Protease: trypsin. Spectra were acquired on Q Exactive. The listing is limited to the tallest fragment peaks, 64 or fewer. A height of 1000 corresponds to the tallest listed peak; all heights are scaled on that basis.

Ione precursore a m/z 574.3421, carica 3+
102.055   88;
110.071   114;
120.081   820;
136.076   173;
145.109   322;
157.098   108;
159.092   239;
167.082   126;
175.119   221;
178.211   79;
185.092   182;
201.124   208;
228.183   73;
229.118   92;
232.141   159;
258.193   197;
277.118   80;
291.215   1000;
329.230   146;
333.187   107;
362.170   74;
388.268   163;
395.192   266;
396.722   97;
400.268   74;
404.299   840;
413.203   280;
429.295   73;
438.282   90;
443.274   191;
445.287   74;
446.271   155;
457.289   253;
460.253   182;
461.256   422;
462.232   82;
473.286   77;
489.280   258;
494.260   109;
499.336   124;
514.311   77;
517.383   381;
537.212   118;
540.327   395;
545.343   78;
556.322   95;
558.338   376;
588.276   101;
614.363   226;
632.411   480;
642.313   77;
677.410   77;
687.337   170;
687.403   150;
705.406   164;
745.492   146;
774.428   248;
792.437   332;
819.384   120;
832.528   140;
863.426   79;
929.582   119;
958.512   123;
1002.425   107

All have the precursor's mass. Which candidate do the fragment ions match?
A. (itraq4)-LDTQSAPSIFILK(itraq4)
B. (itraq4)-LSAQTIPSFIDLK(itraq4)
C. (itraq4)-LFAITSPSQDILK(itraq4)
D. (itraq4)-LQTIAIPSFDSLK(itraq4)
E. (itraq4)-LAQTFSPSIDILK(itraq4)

Option E: (itraq4)-LAQTFSPSIDILK(itraq4).

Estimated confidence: 99%
Peak annotations:
Imm-F 120.081
tag ion 145.109
int SP-28 157.098
int SP-18 167.082
int SP 185.092
int SI 201.124
int ID 229.118
b(1) 258.193
y(1) 291.215
b(2) 329.230
y(2) 404.299
int PSID 413.203
a(3) 429.295
b(3) 457.289
y(3) 517.383
b(4)-18 540.327
b(4) 558.338
y(4) 632.411
a(5) 677.410
b(5) 705.406
y(5) 745.492
b(6)-18 774.428
b(6) 792.437
y(6) 832.528
y(7) 929.582
b(8)-18 958.512